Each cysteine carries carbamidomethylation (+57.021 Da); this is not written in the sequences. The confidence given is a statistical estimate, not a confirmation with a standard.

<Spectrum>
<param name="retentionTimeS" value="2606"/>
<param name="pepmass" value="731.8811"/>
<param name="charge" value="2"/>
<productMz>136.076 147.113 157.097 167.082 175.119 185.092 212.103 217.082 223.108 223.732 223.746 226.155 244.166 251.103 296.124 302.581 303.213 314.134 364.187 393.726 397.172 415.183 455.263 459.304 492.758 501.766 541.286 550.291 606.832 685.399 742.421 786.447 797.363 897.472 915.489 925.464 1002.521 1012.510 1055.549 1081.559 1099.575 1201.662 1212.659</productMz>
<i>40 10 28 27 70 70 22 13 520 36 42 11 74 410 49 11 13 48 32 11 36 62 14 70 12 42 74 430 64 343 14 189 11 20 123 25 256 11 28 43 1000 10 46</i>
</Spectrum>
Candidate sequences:
  SYLPSETPEGVKR (confidence 99%)
Formula: C64H103N17O22
Calculated monoisotopic mass: 1461.7464 Da
Error: +0.9 ppm
Share of listed intensity explained: 92%
From protein: Lipoxygenase (KK1_021865, A0A151TMH0)
Location: 209-221
Order taken from the database: S1-Y2, P8-E9, G10-V11
Marked peaks: 175.119 = y1, 303.213 = y2, 459.304 = y4, 685.399 = y6, 786.447 = y7, 393.726 = y7(2+), 915.489 = y8, 1002.521 = y9, 501.766 = y9(2+), 1099.575 = y10, 550.291 = y10(2+), 1212.659 = y11, 606.832 = y11(2+), 251.103 = b2, 364.187 = b3, 897.472 = y8-H2O, 492.758 = y9-H2O(2+), 1081.559 = y10-H2O, 541.286 = y10-H2O(2+), 223.108 = a2, 157.097 = int. GV, 167.082 = int. PS-H2O, 185.092 = int. PS, 217.082 = int. SE, 296.124 = int. PSE-H2O, 314.134 = int. PSE, 415.183 = int. PSET, 136.076 = imm(Y)

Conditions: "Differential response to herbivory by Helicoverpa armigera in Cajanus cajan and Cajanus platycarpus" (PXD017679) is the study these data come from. The analysed material came from Cajanus cajan. Experimental condition: material: leaf. Enzymatic digestion was performed using trypsin. MS used: Q Exactive HF.